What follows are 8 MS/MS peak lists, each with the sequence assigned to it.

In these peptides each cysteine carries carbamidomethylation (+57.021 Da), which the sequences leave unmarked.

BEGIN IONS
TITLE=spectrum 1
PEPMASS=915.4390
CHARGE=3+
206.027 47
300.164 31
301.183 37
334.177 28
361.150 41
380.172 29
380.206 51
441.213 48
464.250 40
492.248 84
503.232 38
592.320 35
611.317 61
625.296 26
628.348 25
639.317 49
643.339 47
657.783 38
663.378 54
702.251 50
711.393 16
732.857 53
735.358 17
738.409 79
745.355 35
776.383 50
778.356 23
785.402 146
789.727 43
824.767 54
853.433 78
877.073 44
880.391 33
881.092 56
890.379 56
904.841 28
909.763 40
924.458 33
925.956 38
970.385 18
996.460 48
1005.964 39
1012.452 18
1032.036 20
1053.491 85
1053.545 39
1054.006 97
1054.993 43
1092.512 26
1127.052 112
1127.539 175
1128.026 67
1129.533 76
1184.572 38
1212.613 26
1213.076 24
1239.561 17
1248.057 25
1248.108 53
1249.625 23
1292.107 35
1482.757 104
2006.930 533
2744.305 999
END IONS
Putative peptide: YSAGLFVCNYSPTGNFLDFRPYR [0.90]
Monoisotopic mass: 2743.2853 Da
Cleavages seen: 7 of 22
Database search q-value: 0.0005
Fragment ions: b4-H2O 361.15, a5 464.25, b5 492.25, b6 639.32, y5 738.41, y13-H2O 2+ 776.38, y13 2+ 785.40, y6 853.43, b8-H2O 880.39, precursor-NH3 3+ 909.76, b9 1012.45, y17 2+ 1053.49, y18 2+ 1127.05, y12 1482.76, b18 2006.93, precursor 2744.31

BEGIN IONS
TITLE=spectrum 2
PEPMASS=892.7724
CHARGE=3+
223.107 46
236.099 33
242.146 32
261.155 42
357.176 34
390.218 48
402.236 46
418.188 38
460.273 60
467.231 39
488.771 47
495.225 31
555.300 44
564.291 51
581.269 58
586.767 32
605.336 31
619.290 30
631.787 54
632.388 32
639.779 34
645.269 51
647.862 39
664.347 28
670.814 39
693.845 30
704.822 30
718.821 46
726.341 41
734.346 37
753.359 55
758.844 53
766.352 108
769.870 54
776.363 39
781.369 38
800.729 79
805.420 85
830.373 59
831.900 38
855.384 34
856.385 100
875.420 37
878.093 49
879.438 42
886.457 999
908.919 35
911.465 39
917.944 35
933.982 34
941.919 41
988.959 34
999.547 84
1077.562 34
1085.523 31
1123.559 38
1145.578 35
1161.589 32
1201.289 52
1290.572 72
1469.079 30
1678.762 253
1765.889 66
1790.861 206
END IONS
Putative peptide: EQQHFGQPSSYFLQLPQAMGLNR [0.90]
Monoisotopic mass: 2675.2915 Da
Cleavages seen: 6 of 22
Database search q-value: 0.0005
Fragment ions: b11 2+ 645.27, b12 2+ 718.82, b13-H2O 2+ 766.35, b14-H2O 2+ 830.37, b7 855.38, y8 886.46, y16 2+ 911.47, y9 999.55, y19 2+ 1077.56, b15 1790.86

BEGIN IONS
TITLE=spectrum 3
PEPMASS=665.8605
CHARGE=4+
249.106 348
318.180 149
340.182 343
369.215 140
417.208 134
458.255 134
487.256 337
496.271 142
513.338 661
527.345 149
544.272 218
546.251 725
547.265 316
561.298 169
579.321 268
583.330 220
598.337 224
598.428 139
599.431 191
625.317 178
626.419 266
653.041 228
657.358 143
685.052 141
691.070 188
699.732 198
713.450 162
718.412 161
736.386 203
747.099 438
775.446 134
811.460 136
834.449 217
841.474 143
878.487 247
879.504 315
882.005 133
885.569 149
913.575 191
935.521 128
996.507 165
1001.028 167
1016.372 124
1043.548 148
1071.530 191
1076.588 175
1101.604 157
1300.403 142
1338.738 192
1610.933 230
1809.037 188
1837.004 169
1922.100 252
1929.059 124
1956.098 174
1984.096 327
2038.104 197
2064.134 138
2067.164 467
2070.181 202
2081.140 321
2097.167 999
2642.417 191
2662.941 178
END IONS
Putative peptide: KATLVLSSLHDFKPELFGLPAFTE [0.90]
Monoisotopic mass: 2659.4261 Da
Cleavages seen: 8 of 23
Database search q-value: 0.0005
Fragment ions: y2 249.11, internal-LFG 318.18, internal-PELF 487.26, b5 513.34, internal-PELFG 544.27, y5-H2O 546.25, b11 2+ 583.33, a6 598.43, b6 626.42, internal-PELFGL 657.36, b19 3+ 699.73, b7 713.45, b16-NH3 2+ 882.01, a9 885.57, b9 913.58, a18 1956.10, b18 1984.10, b19 2097.17

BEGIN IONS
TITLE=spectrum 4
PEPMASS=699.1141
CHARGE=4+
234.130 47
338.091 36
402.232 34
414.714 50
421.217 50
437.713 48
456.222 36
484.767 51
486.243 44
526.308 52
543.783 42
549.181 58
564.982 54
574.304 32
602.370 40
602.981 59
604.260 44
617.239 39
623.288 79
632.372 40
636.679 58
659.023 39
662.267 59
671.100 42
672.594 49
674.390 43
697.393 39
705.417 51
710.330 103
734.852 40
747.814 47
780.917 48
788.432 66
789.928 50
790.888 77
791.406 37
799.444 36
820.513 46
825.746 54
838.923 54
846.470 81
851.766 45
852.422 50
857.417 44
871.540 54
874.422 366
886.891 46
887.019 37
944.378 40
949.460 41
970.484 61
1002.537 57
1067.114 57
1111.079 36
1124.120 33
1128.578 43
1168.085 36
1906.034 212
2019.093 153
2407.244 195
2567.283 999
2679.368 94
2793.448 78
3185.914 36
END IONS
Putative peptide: LICCDILDVLDKHLIPAANTGWQK [0.90]
Monoisotopic mass: 2792.4353 Da
Cleavages seen: 8 of 23
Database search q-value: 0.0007
Fragment ions: internal-ICCD 549.18, b5 662.27, y14-H2O 2+ 780.92, y14 2+ 789.93, y15 2+ 846.47, y8-H2O 857.42, y20 2+ 1124.12, y17 1906.03, y18 2019.09, y21 2407.24, y22 2567.28, precursor 2793.45

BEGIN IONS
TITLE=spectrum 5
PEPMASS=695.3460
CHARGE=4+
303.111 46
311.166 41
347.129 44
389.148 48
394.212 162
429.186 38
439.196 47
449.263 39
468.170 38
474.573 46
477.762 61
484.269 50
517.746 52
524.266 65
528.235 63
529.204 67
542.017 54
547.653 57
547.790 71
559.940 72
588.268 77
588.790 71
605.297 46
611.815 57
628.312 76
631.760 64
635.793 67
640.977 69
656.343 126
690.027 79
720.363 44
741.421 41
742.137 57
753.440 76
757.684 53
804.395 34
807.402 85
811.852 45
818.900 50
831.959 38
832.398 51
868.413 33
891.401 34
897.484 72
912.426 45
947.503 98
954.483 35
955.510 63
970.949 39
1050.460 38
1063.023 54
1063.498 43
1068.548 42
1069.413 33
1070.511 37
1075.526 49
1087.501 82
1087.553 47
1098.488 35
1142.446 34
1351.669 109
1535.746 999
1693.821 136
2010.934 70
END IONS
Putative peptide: KQHYVLAGGMGTPSEEEPSRPSPAPR [0.90]
Monoisotopic mass: 2777.3555 Da
Cleavages seen: 8 of 25
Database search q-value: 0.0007
Fragment ions: internal-GGMG 303.11, internal-QHY 429.19, b9 2+ 477.76, y11 2+ 611.82, b5 656.34, y15 2+ 818.90, b8 897.48, y9-NH3 947.50, b10-NH3 1068.55, y12 1351.67, y14 1535.75, y16 1693.82

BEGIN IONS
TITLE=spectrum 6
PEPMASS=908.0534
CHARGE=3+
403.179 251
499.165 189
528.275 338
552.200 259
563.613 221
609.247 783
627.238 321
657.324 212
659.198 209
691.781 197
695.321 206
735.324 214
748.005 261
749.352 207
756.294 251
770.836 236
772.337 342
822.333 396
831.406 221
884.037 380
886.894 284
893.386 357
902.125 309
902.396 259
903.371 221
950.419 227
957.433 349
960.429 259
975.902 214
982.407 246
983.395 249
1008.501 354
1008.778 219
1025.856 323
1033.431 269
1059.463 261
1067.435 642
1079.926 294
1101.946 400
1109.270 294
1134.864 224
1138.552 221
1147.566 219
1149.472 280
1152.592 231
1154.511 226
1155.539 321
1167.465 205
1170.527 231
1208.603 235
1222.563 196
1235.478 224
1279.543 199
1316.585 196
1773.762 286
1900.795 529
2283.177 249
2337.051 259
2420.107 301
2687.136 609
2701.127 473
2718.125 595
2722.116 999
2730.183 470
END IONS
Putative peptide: AKDNVEDPLNDEESTDGANDWMEK [0.90]
Monoisotopic mass: 2721.1348 Da
Cleavages seen: 9 of 23
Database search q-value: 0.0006
Fragment ions: b5 528.28, b6 657.32, y12 2+ 691.78, b13 2+ 735.32, y13 2+ 756.29, b7 772.34, y6 822.33, b16 2+ 886.89, y7 893.39, y8 950.42, y17 2+ 975.90, y18 2+ 1033.43, y10-NH3 1149.47, y11-H2O 1235.48, b18 1900.80

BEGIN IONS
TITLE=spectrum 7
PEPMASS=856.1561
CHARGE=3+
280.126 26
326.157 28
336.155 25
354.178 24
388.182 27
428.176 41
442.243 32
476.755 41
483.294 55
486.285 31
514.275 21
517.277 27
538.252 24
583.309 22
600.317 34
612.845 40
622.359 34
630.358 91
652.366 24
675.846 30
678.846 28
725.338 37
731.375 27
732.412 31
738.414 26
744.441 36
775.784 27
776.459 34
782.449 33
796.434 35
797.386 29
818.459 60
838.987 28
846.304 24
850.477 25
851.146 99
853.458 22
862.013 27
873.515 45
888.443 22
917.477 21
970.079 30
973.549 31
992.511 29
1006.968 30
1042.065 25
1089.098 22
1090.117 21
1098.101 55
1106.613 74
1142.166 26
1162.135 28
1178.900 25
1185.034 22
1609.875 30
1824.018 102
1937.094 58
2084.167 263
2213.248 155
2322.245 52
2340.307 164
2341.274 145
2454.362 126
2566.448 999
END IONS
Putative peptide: LIQQFLTLRPDQQLHIFNTLK [0.90]
Monoisotopic mass: 2565.4431 Da
Cleavages seen: 8 of 20
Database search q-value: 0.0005
Fragment ions: b4 483.29, internal-IQQF 517.28, y10-NH3 2+ 612.85, y5 622.36, b5 630.36, b13-H2O 2+ 782.45, y13-H2O 2+ 796.43, y20 3+ 818.46, b14-H2O 2+ 838.99, precursor-NH3 3+ 850.48, y14-NH3 2+ 853.46, y18-NH3 2+ 1098.10, y18 2+ 1106.61, y19-NH3 2+ 1162.14, y13 1609.88, y15 1824.02, y16 1937.09, y17 2084.17, y19-H2O 2322.25, y19 2340.31, precursor 2566.45

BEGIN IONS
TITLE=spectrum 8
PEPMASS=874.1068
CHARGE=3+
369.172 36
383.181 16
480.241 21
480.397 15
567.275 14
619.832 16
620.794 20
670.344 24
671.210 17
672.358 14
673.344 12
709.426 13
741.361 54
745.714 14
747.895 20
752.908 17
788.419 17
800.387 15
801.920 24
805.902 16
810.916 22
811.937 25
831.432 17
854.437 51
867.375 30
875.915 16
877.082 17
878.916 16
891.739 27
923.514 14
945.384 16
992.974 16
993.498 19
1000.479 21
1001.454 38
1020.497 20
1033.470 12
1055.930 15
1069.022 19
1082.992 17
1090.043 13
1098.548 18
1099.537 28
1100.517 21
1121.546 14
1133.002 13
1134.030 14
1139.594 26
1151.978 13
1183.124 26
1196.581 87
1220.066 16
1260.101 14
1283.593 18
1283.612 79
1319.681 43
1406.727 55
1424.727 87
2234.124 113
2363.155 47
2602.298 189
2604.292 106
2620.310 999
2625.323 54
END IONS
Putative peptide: EKEPTKPLESPTSPVSNETTSSFK [0.90]
Monoisotopic mass: 2619.2916 Da
Cleavages seen: 11 of 23
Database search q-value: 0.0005
Fragment ions: b3-H2O 369.17, b5-H2O 567.28, y6 670.34, y14 2+ 741.36, b15-H2O 2+ 801.92, b15 2+ 810.92, b16 2+ 854.44, b8 923.51, y20 2+ 1069.02, y10 1099.54, b10 1139.59, y11 1196.58, y12 1283.61, b12-H2O 1319.68, b13-H2O 1406.73, b13 1424.73, y21 2234.12, y22 2363.16, precursor 2620.31

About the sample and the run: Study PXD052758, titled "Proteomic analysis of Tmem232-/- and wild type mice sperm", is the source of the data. organism=Mus musculus. Digestion of the proteins employed trypsin. Instrument used: timsTOF Pro. Charge deconvolution was applied to those fragments whose charge was readable.